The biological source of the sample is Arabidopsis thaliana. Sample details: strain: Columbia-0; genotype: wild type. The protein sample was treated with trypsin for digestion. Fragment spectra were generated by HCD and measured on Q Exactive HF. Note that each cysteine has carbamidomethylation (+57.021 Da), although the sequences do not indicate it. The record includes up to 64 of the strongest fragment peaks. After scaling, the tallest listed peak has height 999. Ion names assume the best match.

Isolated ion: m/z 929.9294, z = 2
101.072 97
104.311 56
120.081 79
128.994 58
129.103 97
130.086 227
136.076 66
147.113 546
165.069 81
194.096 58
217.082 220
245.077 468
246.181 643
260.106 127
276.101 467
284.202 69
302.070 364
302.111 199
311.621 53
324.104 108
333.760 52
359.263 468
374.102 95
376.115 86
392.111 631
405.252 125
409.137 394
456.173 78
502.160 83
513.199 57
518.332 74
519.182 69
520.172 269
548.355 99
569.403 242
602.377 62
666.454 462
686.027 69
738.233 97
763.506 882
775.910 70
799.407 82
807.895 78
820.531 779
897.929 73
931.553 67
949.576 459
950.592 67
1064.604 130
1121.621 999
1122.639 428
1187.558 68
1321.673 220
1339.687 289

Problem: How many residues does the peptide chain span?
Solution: A total of 16 residues.

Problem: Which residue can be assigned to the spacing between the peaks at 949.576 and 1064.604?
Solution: The residue mass of aspartate (D) is 115.027, which matches the gap of 115.028.

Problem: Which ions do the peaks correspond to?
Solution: 147.11 (y_1), 246.18 (y_2), 359.26 (y_3), 569.40 (y_5), 666.45 (y_6), 763.51 (y_7), 820.53 (y_8), 949.58 (y_9), 1064.60 (y_10), 1121.62 (y_11), 1339.69 (y_12), 807.90 (y_14(2+)), 245.08 (b_2), 392.11 (b_3), 520.17 (b_4), 738.23 (b_5), 129.10 (y_1-H2O), 130.09 (y_1-NH3), 931.55 (y_9-H2O), 1321.67 (y_12-H2O), 374.10 (b_3-H2O), 456.17 (b_4-CH4SO), 502.16 (b_4-H2O), 217.08 (a_2), 897.93 (p-CH4SO(2+)), 276.10 (internal M[Oxidation]Q), 405.25 (internal PPPL), 518.33 (internal PPPLL), 519.18 (internal QW[Dioxidation]GD), 101.07 (Imm-Q)

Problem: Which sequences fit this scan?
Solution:
#1 DEM[Oxidation]QW[Dioxidation]GDEGPPPLLVK (0.90)

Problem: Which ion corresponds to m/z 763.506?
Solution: What appears at m/z 763.506 is y_7, namely the last 7 residues (PPPLLVK), charge 1+.

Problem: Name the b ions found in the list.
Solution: b2, b3, b4 and b5.